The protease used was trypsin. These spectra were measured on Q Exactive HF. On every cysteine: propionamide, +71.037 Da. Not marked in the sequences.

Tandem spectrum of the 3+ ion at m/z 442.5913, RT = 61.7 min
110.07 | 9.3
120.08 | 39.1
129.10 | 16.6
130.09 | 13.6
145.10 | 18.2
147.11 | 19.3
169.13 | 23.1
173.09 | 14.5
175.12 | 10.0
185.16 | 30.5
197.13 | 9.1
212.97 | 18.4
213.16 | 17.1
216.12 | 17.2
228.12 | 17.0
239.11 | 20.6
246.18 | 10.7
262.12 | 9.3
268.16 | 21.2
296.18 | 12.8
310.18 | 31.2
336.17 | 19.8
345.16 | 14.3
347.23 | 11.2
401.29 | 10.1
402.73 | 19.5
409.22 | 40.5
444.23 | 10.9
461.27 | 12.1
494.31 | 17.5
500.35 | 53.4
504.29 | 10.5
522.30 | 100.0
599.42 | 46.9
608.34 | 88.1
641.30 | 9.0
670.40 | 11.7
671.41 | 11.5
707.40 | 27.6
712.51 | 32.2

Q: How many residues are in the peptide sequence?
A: The peptide is 12 residues long.

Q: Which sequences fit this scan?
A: THLGLPVFNTVK - 99%

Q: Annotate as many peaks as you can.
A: imm. H (110.07) | imm. F (120.08) | y1-H2O (129.10) | y1-NH3 (130.09) | y1 (147.11) | internal PV-CO (169.13) | internal PV (197.13) | b2 (239.11) | y2 (246.18) | internal FN (262.12) | internal GLP (268.16) | b6++ (310.18) | y3 (347.23) | y7++ (402.73) | b4 (409.22) | y4 (461.27) | a5 (494.31) | b5-H2O (504.29) | b5 (522.30) | y5 (608.34) | y6 (707.40)

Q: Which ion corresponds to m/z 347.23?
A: The peak at m/z 347.23 belongs to y3, i.e. the last 3 residues (TVK), charge 1+.

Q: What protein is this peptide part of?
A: Succinate--CoA ligase [ADP/GDP-forming] subunit alpha, mitochondrial (SUCLG1, Q58DR8), residues 94 to 105.

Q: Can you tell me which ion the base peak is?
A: m/z 522.30 is b5: the first 5 residues (THLGL), charge 1+.